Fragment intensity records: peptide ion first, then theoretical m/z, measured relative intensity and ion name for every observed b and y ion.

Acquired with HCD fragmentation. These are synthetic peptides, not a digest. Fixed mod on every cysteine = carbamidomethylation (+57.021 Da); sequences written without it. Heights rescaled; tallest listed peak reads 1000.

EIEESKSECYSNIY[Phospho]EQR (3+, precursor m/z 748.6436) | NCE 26
{175.119, 120} = y1
{243.134, 200} = b2
{303.178, 150} = y2
{394.671, 150} = y5 2+
{432.220, 130} = y3
{451.692, 60} = y6 2+
{495.208, 110} = y7 2+
{675.250, 1000} = y4
{788.334, 280} = y5
{828.840, 120} = y12 2+
{872.356, 250} = y13 2+
{902.377, 390} = y6
{936.877, 190} = y14 2+
{989.409, 360} = y7
{1001.398, 700} = y15 2+
{1092.451, 60} = b9
{1152.472, 50} = y8

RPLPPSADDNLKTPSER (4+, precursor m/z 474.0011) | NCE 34
{175.119, 80} = y1
{232.653, 40} = b4 2+
{244.627, 20} = y4 2+
{254.161, 190} = b2
{367.245, 1000} = b3
{391.194, 20} = y3
{464.298, 30} = b4
{472.762, 30} = y8 2+
{477.235, 20} = y13 3+
{488.246, 300} = y4
{509.586, 20} = y14 3+
{530.275, 50} = y9 2+
{587.789, 50} = y10 2+
{589.294, 260} = y5
{623.307, 80} = y11 2+
{648.383, 10} = b6
{666.823, 130} = y12 2+
{715.350, 160} = y13 2+
{717.389, 150} = y6
{830.473, 40} = y7
{944.516, 30} = y8
{1059.543, 20} = y9
{1174.570, 20} = y10

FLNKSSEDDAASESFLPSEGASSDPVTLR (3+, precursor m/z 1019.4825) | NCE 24
{175.119, 30} = y1
{261.160, 20} = b2
{288.203, 20} = y2
{375.203, 20} = b3
{389.251, 40} = y3
{503.298, 20} = b4
{554.251, 20} = b10 2+
{585.372, 280} = y5
{589.770, 30} = b11 2+
{590.330, 10} = b5
{633.286, 20} = b12 2+
{658.328, 880} = y13 2+
{697.807, 60} = b13 2+
{700.399, 60} = y6
{714.870, 190} = y14 2+
{741.323, 100} = b14 2+
{787.431, 80} = y7
{814.857, 90} = b15 2+
{831.920, 10} = y16 2+
{871.399, 150} = b16 2+
{874.463, 160} = y8
{921.431, 20} = b8
{939.958, 10} = y18 2+
{945.500, 70} = y9
{1002.521, 220} = y10
{1027.963, 10} = b19 2+
{1036.458, 30} = b9
{1056.474, 10} = b20 2+
{1091.992, 20} = b21 2+
{1107.495, 40} = b10
{1131.564, 50} = y11
{1178.532, 90} = b11
{1218.596, 70} = y12
{1265.564, 20} = b12
{1315.649, 1000} = y13
{1394.607, 40} = b13
{1428.733, 70} = y14
{1481.639, 40} = b14
{1575.801, 10} = y15
{1628.708, 50} = b15
{1741.792, 150} = b16